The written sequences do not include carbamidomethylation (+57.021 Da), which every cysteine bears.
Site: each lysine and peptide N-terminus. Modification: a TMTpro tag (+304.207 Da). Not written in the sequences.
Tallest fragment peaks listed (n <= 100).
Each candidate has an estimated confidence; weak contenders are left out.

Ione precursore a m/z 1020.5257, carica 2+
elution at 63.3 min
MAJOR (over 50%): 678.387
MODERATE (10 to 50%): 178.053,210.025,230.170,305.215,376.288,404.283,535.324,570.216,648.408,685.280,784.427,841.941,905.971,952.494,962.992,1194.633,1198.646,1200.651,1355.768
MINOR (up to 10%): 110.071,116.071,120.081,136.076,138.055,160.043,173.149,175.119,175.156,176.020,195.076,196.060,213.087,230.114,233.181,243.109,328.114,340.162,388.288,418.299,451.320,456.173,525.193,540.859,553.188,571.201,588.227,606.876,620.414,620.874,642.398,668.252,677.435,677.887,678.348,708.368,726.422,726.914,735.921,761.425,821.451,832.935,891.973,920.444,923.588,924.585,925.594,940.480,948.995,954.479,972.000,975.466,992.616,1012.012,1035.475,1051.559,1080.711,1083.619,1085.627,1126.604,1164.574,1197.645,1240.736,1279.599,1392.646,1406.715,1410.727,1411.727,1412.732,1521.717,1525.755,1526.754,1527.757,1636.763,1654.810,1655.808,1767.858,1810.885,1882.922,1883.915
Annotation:
ion	m/z
b6++	678.387
y6	685.280
b6	1355.768
b9++	841.941
b1	404.283
b8++	784.427
b2	535.324
b11++	962.992
b3	648.408
tag ion	305.215
y5-H2O	570.216
b10++	905.971
a1	376.288
int. KCD	708.368
y4-NH3	456.173
b4	1080.711
int. IKCD	821.451
y5	588.227
y1	116.071
a3	620.414
p-NH3++	1012.012
y11	1636.763
b11-NH3++	954.479
y6-NH3	668.252
int. DPN(+0.98)	328.114
y2-NH3	213.087
int. QN	243.109
y2	230.114
b7++	726.914
b5	1240.736
y9	1392.646
y5-NH3	571.201
b9-H2O++	832.935
int. MIK	677.435
y3-H2O	340.162
Putative peptide: VMIKCDPN(+0.98)DQNP, probability 0.98
Theoretical neutral mass: 2039.0313 Da; Intensity explained: 56%; Bond coverage: 11 of 11; Residues the ladder does not order: none

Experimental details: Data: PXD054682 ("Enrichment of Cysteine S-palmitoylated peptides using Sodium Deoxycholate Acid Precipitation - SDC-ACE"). Species listed for the study: Acyrthosiphon pisum and Mus musculus. Conditions of this sample: material: tissue membrane protein fraction (pooled TMT mix of six tissues); tmt channels: kidney, heart, brain, liver, brown adipose tissue, white adipose tissue (2 replicates each), tissue mixture; extract: SDC-ACE enriched de-palmitoylated peptides; method: TMTpro labelling, high pH RP fractionation, Orbitrap Exploris 480, HCD; fraction: high pH fraction 05. The protease used was trypsin. Precursors were fragmented using HCD.